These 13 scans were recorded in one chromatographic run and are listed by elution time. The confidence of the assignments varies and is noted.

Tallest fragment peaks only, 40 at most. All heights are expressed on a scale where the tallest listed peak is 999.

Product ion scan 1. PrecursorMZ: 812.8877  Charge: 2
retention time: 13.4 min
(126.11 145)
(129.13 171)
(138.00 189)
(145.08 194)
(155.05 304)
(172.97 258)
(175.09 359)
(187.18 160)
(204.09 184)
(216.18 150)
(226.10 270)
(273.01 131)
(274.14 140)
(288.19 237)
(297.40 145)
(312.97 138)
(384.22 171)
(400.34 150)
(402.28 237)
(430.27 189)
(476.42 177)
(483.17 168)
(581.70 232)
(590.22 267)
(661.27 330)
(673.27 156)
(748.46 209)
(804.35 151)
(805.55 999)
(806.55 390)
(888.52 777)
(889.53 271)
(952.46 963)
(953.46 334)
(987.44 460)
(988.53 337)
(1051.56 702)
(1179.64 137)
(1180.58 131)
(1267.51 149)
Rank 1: ATAN(deam)SQVM(ox)GSANSTLR
Probability correct: 0.55
Alternative assignments: ATANSQ(deam)VM(ox)GSANSTLR (confidence 0.45)
Fragment assignments (best match): 145.08 a2, 155.05 b2-H2O, 172.97 b2, 175.09 y1, 216.18 a3, 226.10 b3-H2O, 288.19 y2, 476.42 y4, 590.22 y5, 661.27 y6, 673.27 b7, 748.46 y7, 805.55 y8, 806.55 y8 isotope, 952.46 y9, 953.46 y9 isotope, 1051.56 y10, 1179.64 y11

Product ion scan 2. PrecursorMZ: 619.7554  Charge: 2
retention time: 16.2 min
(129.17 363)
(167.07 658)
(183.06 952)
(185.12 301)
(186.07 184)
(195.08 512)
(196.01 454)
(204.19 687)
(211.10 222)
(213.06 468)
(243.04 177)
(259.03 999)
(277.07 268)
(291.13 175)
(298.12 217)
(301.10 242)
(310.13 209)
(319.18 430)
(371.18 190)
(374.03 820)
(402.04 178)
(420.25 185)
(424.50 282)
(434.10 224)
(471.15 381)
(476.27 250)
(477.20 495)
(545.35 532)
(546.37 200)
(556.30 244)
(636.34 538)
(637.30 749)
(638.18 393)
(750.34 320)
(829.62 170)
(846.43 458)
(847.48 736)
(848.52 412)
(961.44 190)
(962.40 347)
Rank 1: Q(deam)M(ox)DPIC(cam)GTN(deam)GK
Probability correct: 0.99
Taxon: Sus scrofa | Order not shown by the fragments: Q1-M2, G10-K11
Fragment assignments: 129.17 y1-H2O, 204.19 y2, 259.03 b2-H2O, 277.07 b2, 301.10 y3-H2O, 310.13 y6-H2O 2+, 319.18 y3, 374.03 b3-H2O, 420.25 y4, 424.50 y8 2+, 471.15 b4-H2O, 477.20 y5, 637.30 y6, 638.18 y6 isotope, 750.34 y7, 847.48 y8, 848.52 y8 isotope, 962.40 y9

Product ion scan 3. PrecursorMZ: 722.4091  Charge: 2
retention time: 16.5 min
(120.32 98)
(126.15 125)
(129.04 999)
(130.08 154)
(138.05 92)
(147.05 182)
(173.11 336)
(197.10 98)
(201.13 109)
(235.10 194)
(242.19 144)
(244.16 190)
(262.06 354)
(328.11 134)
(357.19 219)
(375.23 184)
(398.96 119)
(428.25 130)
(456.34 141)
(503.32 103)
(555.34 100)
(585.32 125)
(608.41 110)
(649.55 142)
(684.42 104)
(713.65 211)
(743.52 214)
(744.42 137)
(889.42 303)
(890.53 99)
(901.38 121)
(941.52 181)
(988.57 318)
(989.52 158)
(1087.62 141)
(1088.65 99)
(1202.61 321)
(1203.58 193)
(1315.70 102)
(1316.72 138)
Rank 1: KLN(deam)VVEQEKIDK
Probability correct: 0.99
Taxon: Sus scrofa | Order not shown by the fragments: Q7-E8
Fragment assignments: 129.04 y1-H2O, 147.05 y1, 242.19 b2, 244.16 y2-H2O, 262.06 y2, 357.19 b3, 375.23 y3, 428.25 a4, 456.34 b4, 503.32 y4, 555.34 b5, 649.55 b11 2+ or y11-H2O 2+, 684.42 b6, 713.65 precursor-H2O 2+, 889.42 y7, 890.53 y7 isotope, 941.52 b8, 988.57 y8, 989.52 y8 isotope, 1087.62 y9, 1088.65 y9 isotope, 1202.61 y10, 1203.58 y10 isotope, 1315.70 y11

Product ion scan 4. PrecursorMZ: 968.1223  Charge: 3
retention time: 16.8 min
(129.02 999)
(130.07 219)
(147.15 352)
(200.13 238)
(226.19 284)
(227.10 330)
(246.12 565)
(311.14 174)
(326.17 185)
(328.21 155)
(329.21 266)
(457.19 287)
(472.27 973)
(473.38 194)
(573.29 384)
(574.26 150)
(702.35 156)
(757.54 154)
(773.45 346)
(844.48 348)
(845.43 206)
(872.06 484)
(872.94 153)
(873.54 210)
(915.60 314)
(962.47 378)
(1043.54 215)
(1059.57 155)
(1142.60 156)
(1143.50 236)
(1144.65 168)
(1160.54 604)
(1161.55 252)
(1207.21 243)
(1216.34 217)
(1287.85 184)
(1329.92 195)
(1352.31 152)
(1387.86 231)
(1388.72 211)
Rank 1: KAEGAGTEEEGTPKEN(deam)ETQAAAETPEVK
Probability correct: 0.95
Taxon: Sus scrofa | Order not shown by the fragments: G4-A5, G6-E9, E10-G11, P13-E15, N16-T18, P25-E26
Fragment assignments: 147.15 y1, 200.13 b2, 246.12 y2, 311.14 b3-H2O, 329.21 b3, 457.19 b5, 472.27 y4, 473.38 y4 isotope, 573.29 y5, 574.26 y5 isotope, 702.35 y6, 773.45 y7, 844.48 y8, 845.43 y8 isotope, 872.06 y16 2+, 873.54 b9, 915.60 y9, 962.47 precursor-H2O 3+, 1043.54 y10, 1059.57 b11, 1142.60 b12-H2O, 1143.50 b12-NH3, 1160.54 b12, 1161.55 b12 isotope, 1207.21 b24-H2O 2+, 1216.34 b24 2+, 1287.85 y25 2+, 1352.31 y26 2+, 1387.86 y27 2+, 1388.72 y13

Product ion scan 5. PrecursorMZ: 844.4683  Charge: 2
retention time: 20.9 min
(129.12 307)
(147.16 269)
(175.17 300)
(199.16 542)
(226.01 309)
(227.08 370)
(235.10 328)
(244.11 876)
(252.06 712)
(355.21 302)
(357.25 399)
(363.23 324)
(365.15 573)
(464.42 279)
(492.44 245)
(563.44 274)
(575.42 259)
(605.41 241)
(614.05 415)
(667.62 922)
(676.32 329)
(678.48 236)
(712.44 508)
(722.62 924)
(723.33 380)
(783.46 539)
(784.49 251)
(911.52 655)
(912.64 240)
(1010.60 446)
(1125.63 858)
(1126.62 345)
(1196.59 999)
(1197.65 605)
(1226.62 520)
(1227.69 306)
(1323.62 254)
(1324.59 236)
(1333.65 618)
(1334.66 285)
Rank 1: LIQHAN(deam)VQAHSSLIR
Probability correct: 0.99
Order not shown by the fragments: S11-I14
Fragment assignments: 175.17 y1, 199.16 a2, 227.08 b2, 355.21 b3, 464.42 a4, 492.44 b4, 563.44 b5 or y10 2+, 575.42 y5, 667.62 y12 2+, 678.48 b6, 712.44 y6, 783.46 y7, 784.49 y7 isotope, 911.52 y8, 912.64 y8 isotope, 1010.60 y9, 1125.63 y10, 1126.62 y10 isotope, 1196.59 y11, 1197.65 y11 isotope, 1333.65 y12, 1334.66 y12 isotope

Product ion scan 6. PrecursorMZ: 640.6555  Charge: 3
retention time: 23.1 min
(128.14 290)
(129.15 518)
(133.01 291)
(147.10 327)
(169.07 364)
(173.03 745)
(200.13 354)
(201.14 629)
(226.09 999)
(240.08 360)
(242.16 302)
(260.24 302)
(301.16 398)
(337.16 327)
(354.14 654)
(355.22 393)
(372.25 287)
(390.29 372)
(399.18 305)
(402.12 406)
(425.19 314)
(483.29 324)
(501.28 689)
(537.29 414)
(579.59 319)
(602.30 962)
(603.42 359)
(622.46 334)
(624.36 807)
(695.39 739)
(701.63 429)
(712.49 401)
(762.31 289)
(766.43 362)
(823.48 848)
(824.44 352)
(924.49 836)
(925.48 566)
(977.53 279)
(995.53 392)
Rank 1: VTN(deam)GQPQQAATGAASGGYIK
Probability correct: 0.55
Alternative assignments: VTNGQ(deam)PQQAATGAASGGYIK (confidence 0.40)
Taxon: Sus scrofa
Fragment assignments (best match): 129.15 y1-H2O, 147.10 y1, 201.14 b2, 242.16 y2-H2O, 260.24 y2, 501.28 b5, 537.29 y5, 624.36 y6, 695.39 y7, 766.43 y8, 823.48 y9, 824.44 y9 isotope, 924.49 y10, 977.53 y11-H2O, 995.53 y11

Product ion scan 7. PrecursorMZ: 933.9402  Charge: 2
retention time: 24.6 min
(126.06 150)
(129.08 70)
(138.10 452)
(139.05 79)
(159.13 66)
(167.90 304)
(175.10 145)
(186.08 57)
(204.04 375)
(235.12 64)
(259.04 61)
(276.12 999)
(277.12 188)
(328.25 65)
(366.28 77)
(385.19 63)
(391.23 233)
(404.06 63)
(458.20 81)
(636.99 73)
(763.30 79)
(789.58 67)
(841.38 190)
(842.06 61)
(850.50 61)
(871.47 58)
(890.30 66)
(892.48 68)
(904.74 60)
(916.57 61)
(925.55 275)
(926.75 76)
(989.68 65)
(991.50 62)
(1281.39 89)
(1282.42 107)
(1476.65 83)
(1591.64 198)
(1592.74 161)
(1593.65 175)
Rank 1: ADRDKYELLC(cam)PDN(deam)TR
Probability correct: 0.99
Order not shown by the fragments: A1-D2, R3-D4, Y6-L8, C10-D12
Fragment assignments: 159.13 a2, 175.10 y1, 259.04 y2-NH3, 276.12 y2, 391.23 y3, 458.20 b4, 763.30 y6, 841.38 y13 2+, 850.50 a7, 991.50 b8, 1281.39 y10, 1476.65 b12, 1591.64 b13, 1592.74 b13 isotope

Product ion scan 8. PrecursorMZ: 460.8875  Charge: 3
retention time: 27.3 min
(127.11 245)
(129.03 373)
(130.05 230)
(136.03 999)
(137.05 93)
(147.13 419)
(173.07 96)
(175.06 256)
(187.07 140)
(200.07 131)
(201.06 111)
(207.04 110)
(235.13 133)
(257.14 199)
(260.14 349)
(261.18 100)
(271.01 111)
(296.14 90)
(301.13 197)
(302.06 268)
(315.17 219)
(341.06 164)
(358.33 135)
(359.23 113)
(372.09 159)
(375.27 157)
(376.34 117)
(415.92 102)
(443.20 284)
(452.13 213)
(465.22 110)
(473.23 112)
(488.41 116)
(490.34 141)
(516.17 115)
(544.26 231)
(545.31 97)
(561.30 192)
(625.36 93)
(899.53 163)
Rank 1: GN(deam)YHAIYADDLK
Probability correct: 0.95
Taxon: Sus scrofa | Order not shown by the fragments: G1-N2, Y3-H4, I6-Y7
Fragment assignments: 129.03 y1-H2O, 136.03 imm. Y, 147.13 y1, 173.07 b2, 260.14 y2, 375.27 y3, 473.23 b4, 490.34 y4, 544.26 b5, 545.31 b5 isotope, 561.30 y5

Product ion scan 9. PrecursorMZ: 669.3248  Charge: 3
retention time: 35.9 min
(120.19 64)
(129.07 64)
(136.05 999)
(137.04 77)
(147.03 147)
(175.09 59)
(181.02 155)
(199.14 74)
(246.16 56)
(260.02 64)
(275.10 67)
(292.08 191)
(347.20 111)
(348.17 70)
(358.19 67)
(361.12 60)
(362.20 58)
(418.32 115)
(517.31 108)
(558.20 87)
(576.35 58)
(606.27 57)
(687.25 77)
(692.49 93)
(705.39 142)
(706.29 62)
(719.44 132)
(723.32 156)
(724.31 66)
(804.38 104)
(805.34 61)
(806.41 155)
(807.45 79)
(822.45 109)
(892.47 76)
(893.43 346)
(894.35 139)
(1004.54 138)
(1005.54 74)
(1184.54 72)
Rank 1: VC(cam)GGTTFVYQSSSN(deam)VATVK
Probability correct: 0.95
Order not shown by the fragments: V1-C2, G3-T6, Y9-Q10, S13-N14
Fragment assignments: 120.19 imm. F, 129.07 y1-H2O, 136.05 imm. Y, 147.03 y1, 246.16 y2, 260.02 b2, 347.20 y3, 418.32 y4, 517.31 y5, 558.20 b6-H2O, 576.35 b6, 705.39 b7-H2O, 706.29 b7-H2O isotope, 719.44 y7, 723.32 b7, 724.31 b7 isotope, 804.38 b8-H2O, 805.34 b8-H2O isotope, 806.41 y8, 807.45 y8 isotope, 822.45 b8, 893.43 y9, 894.35 y9 isotope, 1004.54 y10-NH3, 1005.54 y10-NH3 isotope, 1184.54 y11

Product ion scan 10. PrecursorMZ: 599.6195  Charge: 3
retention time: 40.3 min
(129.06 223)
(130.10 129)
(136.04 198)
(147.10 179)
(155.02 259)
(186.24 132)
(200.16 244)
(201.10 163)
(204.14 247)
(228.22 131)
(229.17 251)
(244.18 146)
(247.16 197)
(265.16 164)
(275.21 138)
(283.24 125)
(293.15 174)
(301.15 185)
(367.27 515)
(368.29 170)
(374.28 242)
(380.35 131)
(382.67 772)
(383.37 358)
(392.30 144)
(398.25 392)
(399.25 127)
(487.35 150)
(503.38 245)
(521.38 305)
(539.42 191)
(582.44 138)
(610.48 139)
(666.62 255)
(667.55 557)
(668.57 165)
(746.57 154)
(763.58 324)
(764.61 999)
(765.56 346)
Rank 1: EYVEVQDGLPGAGN(deam)YGK
Probability correct: 0.95
Order not shown by the fragments: E1-Y2, E4-L9, G13-N14
Fragment assignments: 136.04 imm. Y, 147.10 y1, 186.24 y2-H2O, 204.14 y2, 265.16 a2, 275.21 b2-H2O, 293.15 b2, 367.27 y3, 368.29 y3 isotope, 382.67 y8 2+, 392.30 b3, 503.38 b4-H2O, 521.38 b4 or y5-H2O, 539.42 y5, 610.48 y6, 667.55 y7, 668.57 y7 isotope, 764.61 y8, 765.56 y8 isotope

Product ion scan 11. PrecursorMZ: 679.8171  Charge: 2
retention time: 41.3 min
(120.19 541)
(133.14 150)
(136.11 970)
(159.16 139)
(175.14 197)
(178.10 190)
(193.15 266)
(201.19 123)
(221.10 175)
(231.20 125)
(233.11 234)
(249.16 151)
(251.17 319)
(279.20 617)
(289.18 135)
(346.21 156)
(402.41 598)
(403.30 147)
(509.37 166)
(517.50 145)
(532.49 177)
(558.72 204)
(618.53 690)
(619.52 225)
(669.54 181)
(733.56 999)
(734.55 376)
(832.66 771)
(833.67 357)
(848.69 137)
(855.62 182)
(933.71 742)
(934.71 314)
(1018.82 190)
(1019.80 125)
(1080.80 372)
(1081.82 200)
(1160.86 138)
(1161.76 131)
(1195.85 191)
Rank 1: YDFTVN(deam)TN(deam)GGLR
Probability correct: 0.98
Order not shown by the fragments: G9-L11
Fragment assignments: 120.19 imm. F, 175.14 y1, 251.17 a2, 279.20 b2, 402.41 y4, 403.30 y4 isotope, 509.37 b4-H2O, 517.50 y5, 618.53 y6, 619.52 y6 isotope, 733.56 y7, 734.55 y7 isotope, 832.66 y8, 833.67 y8 isotope, 933.71 y9, 934.71 y9 isotope, 1080.80 y10, 1081.82 y10 isotope, 1195.85 y11

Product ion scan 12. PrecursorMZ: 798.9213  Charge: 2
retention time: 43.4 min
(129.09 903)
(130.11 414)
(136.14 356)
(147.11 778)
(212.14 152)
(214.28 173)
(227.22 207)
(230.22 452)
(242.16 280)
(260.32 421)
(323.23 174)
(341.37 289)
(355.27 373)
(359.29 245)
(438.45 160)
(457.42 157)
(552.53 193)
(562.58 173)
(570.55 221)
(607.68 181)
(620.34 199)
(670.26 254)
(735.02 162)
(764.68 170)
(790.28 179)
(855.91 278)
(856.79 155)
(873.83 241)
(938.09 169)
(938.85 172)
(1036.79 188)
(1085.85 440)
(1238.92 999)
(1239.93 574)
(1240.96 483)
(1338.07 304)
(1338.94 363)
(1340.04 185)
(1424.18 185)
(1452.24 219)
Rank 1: EEFRPTIYSN(deam)VIK
Probability correct: 0.98
Order not shown by the fragments: F3-R4, T6-I7, S9-N10
Fragment assignments: 136.14 imm. Y, 147.11 y1, 260.32 y2, 341.37 y3-H2O, 359.29 y3, 457.42 y4-NH3, 562.58 b4, 670.26 y11 2+, 790.28 precursor-H2O 2+, 873.83 b7, 938.85 y8, 1036.79 b8, 1238.92 b10, 1239.93 b10 isotope, 1338.07 b11, 1338.94 y11, 1340.04 y11 isotope

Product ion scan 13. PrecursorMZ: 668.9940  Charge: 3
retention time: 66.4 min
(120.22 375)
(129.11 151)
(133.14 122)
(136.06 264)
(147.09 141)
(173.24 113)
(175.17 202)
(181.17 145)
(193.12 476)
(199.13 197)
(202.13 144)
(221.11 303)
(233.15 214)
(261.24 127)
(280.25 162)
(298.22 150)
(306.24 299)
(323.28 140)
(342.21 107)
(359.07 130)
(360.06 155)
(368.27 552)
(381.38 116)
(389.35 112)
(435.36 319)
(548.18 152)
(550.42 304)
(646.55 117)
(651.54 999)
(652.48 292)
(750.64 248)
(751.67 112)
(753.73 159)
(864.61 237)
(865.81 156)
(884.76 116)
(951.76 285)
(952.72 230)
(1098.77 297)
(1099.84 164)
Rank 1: GYFIQPTVFSNVTDEMR via the M+1 peak
Probability correct: 0.99
Order not shown by the fragments: G1-Y2, I4-V8
Fragment assignments: 120.22 imm. F, 136.06 imm. Y, 175.17 y1, 193.12 a2, 221.11 b2, 306.24 y2, 368.27 b3, 435.36 y3, 550.42 y4, 651.54 y5, 652.48 y5 isotope, 750.64 y6, 751.67 y6 isotope, 753.73 y13-H2O 2+, 864.61 y7, 951.76 y8, 1098.77 y9, 1099.84 y9 isotope

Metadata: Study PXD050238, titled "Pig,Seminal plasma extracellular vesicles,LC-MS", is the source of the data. The sample under study is from Sus scrofa domesticus. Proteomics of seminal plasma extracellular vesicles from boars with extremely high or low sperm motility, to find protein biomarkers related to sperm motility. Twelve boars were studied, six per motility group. Experimental condition: strain: Yorkshire; material: seminal plasma extracellular vesicles; extract: ultracentrifugation-isolated vesicles, urea lysis, FASP trypsin digest. Proteins were subjected to digestion with trypsin. Which instrument and fragmentation? Orbitrap Fusion and HCD. Fragments were measured at unit resolution, so match them within 0.5 m/z.